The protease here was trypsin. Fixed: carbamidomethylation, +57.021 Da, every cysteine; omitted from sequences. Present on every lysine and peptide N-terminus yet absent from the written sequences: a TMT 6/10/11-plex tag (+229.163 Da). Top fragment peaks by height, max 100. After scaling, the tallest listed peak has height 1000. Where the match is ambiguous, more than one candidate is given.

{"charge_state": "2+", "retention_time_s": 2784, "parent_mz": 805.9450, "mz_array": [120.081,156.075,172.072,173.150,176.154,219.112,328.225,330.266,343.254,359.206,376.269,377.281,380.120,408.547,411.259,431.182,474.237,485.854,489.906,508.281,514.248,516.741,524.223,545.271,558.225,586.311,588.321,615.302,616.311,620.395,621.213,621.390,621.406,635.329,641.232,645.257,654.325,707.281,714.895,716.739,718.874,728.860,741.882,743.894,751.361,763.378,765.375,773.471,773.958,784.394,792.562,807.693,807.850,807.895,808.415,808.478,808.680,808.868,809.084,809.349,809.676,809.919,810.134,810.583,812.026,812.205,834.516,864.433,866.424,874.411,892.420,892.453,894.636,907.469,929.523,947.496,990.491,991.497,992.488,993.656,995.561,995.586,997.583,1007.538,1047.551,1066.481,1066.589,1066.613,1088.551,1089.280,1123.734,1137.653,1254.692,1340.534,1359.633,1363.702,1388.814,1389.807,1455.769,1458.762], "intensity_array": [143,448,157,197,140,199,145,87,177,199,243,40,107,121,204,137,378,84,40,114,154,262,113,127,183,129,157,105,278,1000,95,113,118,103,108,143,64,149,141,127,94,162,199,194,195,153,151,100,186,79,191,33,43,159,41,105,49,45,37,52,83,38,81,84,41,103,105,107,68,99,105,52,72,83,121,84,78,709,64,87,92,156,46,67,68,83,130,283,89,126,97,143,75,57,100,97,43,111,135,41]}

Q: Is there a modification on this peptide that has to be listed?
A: No, there is none to report.

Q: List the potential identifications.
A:
* EDAAFEVPFK, probability 99%

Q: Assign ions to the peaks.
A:
y1+: 376.269
y3+: 620.395
y6+: 995.586
y7+: 1066.613
y8+: 1137.653
b1+: 359.206
b2+: 474.237
b3+: 545.271
b4+: 616.311
b5+: 763.378
b6+: 892.420
b7+: 991.497
b8+: 1088.551
b6-H2O+: 874.411
a4+: 588.321
immonium F: 120.081

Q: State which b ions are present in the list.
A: b1, b2, b3, b4, b5, b6, b7 and b8.

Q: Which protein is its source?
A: Protein arginine N-methyltransferase 1 (HaLaN_15236, A0A699Z8D4, Haematococcus lacustris), residues 4 to 13.

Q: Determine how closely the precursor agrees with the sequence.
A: Error in ppm: -0.2 (calculated m/z 805.9452).

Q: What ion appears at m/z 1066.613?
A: m/z 1066.613 = y7+; the last 7 residues (AFEVPFK), charge 1+.